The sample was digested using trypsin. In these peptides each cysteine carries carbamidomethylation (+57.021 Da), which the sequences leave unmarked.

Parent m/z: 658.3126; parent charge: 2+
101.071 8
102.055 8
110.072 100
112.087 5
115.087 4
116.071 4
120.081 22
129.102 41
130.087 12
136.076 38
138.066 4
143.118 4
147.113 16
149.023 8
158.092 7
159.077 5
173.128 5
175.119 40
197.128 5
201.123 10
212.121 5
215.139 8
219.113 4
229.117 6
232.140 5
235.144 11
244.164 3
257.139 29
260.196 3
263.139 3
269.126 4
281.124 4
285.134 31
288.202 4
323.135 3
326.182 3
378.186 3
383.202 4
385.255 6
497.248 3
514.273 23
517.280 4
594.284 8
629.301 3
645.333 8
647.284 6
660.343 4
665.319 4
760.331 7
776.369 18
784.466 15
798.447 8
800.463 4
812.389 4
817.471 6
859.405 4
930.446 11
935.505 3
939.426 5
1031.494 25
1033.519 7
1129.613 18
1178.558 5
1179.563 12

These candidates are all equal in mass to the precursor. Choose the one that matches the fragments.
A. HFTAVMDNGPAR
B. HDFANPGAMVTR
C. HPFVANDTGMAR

It is A, HFTAVMDNGPAR. Matched b and y ions per candidate: 8 for A, 2 for B and 3 for C.

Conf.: 99%
Assigned peaks: 110.072 = imm. H, 175.119 = y1, 285.134 = b2, 257.139 = a2, 1031.494 = y10, 514.273 = y5, 120.081 = imm. F, 930.446 = y9, 158.092 = y1-17, 1178.558 = y11, 112.087 = imm. R-17, 859.405 = y8, 269.126 = NGP internal, 383.202 = y4-17, 497.248 = y5-17, 326.182 = y3-17, 629.301 = y6